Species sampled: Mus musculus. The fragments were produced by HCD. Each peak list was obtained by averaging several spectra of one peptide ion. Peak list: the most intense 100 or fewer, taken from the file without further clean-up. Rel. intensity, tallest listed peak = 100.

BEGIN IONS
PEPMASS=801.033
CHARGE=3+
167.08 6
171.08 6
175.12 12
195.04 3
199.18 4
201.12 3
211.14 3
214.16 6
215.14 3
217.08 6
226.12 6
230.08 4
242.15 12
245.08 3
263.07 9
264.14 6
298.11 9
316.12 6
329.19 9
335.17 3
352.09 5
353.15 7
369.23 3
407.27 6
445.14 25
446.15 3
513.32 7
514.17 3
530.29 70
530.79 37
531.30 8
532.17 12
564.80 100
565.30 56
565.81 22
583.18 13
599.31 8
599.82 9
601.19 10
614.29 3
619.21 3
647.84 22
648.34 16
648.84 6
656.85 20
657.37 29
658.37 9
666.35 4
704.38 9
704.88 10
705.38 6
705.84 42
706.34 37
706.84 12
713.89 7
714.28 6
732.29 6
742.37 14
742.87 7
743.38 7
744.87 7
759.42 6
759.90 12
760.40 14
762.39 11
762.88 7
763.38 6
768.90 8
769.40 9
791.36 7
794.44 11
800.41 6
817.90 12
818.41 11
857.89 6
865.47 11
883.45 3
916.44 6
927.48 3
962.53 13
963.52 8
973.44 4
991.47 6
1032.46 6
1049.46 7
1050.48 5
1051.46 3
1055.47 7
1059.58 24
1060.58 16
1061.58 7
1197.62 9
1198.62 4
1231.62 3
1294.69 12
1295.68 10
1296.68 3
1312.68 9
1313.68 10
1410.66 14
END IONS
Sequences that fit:
#1 EADM(+15.99)SSIQIPSS(+79.97)PPAHGSPQLR - 95%
Modifications: oxidation on M4 and phosphorylation on S12
Monoisotopic mass: 2400.0781 Da
Intensity explained: 67%
Backbone bonds with an ion: 10 of 21
Protein match: Serine/threonine-protein phosphatase 6 regulatory subunit 1 (Ppp6r1, Q7TSI3)
Residues the ladder does not order: E1-D3, M4-Q8, P10-S12, G17-S18, P19-L21
Peak annotations: 564.80 (y11-H3PO4++) | 530.29 (y10++) | 565.30 (y11-H3PO4++ 13C) | 705.84 (y13++) | 706.34 (y13++ 13C) | 530.79 (y10++ 13C) | 657.37 (y6) | 445.14 (b4-H2O) | 1059.58 (y10) | 565.81 (y11-H3PO4++ 13C2) | 656.85 (y13-H3PO4++) | 1060.58 (y10 13C) | 1410.66 (y13) | 962.53 (y9) | 532.17 (b5-H2O) | 817.90 (y15-NH3++) | 175.12 (y1) | 706.84 (y13++ 13C2) | 242.15 (IQ internal) | 794.44 (y7) | 762.39 (y14++) | 865.47 (y8) | 818.41 (y15-NH3++ 13C) | 1313.68 (y13-H3PO4 13C) | 658.37 (y6 13C) | 263.07 (DM(+15.99) internal) | 298.11 (b3-H2O) | 329.19 (y6++) | 1312.68 (y13-H3PO4) | 531.30 (y10++ 13C2) | 963.52 (y9 13C) | 513.32 (y4) | 762.88 (y14++ 13C) | 1061.58 (y10 13C2) | 732.29 (b7-H2O) | 316.12 (b3) | 991.47 (b9) | 214.16 (IQ-CO internal) | 763.38 (y14++ 13C2) | 226.12 (PQ internal) | 352.09 (PSS(+79.97) internal) | 973.44 (b9-H2O) | 446.15 (b4-H2O 13C) | 201.12 (SI internal) | 619.21 (b6-H2O) | 211.14 (IP internal)